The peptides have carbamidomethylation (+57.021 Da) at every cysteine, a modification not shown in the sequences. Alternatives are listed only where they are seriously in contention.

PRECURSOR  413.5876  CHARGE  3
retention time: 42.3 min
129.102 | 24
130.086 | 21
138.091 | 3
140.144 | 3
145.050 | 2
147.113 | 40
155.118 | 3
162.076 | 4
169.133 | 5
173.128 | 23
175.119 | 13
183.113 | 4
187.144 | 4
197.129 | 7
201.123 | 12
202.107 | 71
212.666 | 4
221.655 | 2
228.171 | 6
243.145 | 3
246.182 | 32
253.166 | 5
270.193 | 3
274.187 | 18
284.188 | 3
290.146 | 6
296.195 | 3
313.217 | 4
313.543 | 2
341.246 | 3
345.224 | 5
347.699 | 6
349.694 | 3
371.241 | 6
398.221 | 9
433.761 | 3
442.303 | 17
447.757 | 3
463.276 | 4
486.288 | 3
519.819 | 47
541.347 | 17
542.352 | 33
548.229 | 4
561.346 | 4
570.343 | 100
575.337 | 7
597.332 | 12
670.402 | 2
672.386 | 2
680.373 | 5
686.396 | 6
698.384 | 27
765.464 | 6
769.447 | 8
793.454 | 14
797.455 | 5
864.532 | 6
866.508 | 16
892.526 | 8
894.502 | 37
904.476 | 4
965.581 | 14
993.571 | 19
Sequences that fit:
1. VTLRPTEPVVK (confident)
Calculated monoisotopic mass: 1237.7394 Da; Error: +1.2 ppm; Observed mass: 1237.741 Da
Fragment annotation:
* 129.10 = y1-H2O
* 130.09 = y1-NH3
* 147.11 = y1
* 169.13 = internal-PV-CO
* 173.13 = y3(2+)
* 183.11 = b2-H2O
* 197.13 = internal-PV
* 201.12 = b2
* 221.66 = y4(2+)
* 228.17 = y2-H2O
* 246.18 = y2
* 270.19 = internal-LR
* 284.19 = b5(2+)
* 296.20 = b3-H2O
* 371.24 = internal-TLR
* 442.30 = y4
* 447.76 = b8(2+)
* 463.28 = y8(2+)
* 519.82 = y9(2+)
* 561.35 = y10-H2O(2+)
* 570.34 = y10(2+)
* 672.39 = y6
* 769.45 = y7
* 797.46 = b7
* 866.51 = a8
* 894.50 = b8
* 965.58 = a9
* 993.57 = b9

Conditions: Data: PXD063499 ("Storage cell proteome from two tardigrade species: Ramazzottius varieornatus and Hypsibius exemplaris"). Species in the dataset: Ramazzottius varieornatus and Hypsibius exemplaris. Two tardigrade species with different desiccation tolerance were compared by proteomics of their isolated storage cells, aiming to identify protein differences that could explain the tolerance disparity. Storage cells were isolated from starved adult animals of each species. The sample: material: storage cells; treatment: starved 48 h. The proteins had been digested by trypsin. Instrument: Orbitrap Exploris 480 (fragmentation by HCD).